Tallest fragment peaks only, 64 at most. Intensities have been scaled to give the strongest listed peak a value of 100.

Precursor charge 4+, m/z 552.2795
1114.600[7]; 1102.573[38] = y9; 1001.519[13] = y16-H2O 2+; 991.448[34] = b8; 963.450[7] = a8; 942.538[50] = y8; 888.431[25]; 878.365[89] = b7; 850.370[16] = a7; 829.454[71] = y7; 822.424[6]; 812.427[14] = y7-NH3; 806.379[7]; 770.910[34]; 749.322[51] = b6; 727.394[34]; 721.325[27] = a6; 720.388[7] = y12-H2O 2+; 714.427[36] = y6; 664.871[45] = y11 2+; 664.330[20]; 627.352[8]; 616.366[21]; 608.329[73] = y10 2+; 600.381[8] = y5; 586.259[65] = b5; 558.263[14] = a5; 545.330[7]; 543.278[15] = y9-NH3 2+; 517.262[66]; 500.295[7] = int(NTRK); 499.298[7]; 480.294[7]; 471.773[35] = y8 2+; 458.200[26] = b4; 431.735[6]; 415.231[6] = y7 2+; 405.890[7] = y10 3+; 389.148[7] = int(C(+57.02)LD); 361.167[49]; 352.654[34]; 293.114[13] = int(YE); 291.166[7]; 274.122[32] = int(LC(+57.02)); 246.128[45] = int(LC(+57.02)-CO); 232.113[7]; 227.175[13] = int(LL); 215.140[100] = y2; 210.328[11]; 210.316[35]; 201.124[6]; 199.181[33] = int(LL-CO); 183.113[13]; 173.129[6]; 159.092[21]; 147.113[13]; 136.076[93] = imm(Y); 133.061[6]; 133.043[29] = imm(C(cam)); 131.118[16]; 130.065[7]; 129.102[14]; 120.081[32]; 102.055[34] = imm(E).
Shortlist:
  ADRDQYELLC(+57.02)LDNTRKPV (99%)
Modified residues: carbamidomethylation on C10 | Calculated monoisotopic mass: 2205.0848 Da | Mass error: +1.8 ppm | Bonds covered: 11 of 17 | Protein: Serotransferrin (TF, P02787)

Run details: The sample was sourced from Homo sapiens. The sample: material: stimulated saliva; extract: LysC and trypsin digest; method: nano-LC C18 reversed phase, Q Exactive HF, top12 DDA HCD. Fragmented using HCD.